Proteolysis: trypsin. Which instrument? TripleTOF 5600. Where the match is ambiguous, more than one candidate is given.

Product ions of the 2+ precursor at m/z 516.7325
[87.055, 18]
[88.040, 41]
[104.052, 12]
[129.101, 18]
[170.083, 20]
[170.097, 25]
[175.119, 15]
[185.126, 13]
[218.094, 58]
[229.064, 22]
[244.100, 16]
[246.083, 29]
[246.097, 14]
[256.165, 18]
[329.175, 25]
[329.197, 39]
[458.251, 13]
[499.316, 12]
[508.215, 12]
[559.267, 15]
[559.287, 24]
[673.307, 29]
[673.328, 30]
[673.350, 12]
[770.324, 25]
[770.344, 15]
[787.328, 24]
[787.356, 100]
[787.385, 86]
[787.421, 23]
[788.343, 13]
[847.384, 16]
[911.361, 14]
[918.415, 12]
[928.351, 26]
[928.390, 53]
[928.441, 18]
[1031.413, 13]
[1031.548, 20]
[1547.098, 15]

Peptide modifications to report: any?
Modifications to report: none.

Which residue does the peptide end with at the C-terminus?
It is arginine (R).

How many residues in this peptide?
A total of 9 residues.

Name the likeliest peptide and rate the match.
1. NMNNTEGPR (99%)

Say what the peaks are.
* 87.06 = a1
* 104.05 = immonium M
* 175.12 = y1
* 218.09 = a2
* 229.06 = b2-NH3
* 246.10 = b2
* 329.20 = y3
* 458.25 = y4
* 508.22 = precursor-NH3²⁺
* 559.29 = y5
* 673.33 = y6
* 770.34 = y7-NH3
* 787.36 = y7
* 918.42 = y8

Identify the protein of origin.
Putative pre-16S rRNA nuclease (Lreu_0535, A5VIX9, Limosilactobacillus reuteri), residues 64 to 72.

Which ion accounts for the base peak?
What appears at m/z 787.356 is y7, namely the last 7 residues (NNTEGPR), charge 1+.

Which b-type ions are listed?
b2.

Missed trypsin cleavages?
No, none.